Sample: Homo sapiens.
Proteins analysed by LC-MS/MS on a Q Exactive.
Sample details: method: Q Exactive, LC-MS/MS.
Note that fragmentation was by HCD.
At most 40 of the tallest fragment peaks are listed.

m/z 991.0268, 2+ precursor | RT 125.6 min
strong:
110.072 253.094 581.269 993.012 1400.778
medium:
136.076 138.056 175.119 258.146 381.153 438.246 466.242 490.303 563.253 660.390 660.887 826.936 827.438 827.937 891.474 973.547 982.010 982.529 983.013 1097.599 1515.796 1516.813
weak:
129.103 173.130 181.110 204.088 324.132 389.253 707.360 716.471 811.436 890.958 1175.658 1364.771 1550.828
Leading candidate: SLGAHDPQTTQELLTTLR 99%
Modifications: none | Elemental formula: C84H141N25O30 | Calculated monoisotopic mass: 1980.0276 Da | Error: +5.8 ppm | Intensity explained: 67%
Fragment annotation: 110.072 -> Imm-H, 173.130 -> a2, 175.119 -> y1, 253.094 -> int HD, 258.146 -> b3, 324.132 -> int AHD, 381.153 -> int GAHD, 389.253 -> y3, 438.246 -> a5, 466.242 -> b5, 490.303 -> y4, 563.253 -> b6-H2O, 581.269 -> b6, 716.471 -> y6, 826.936 -> y14(2+), 827.438 -> y14(2+) M+1, 827.937 -> y14(2+) M+2, 890.958 -> y16(2+), 982.010 -> parent-H2O(2+), 1175.658 -> y10, 1400.778 -> y12, 1515.796 -> y13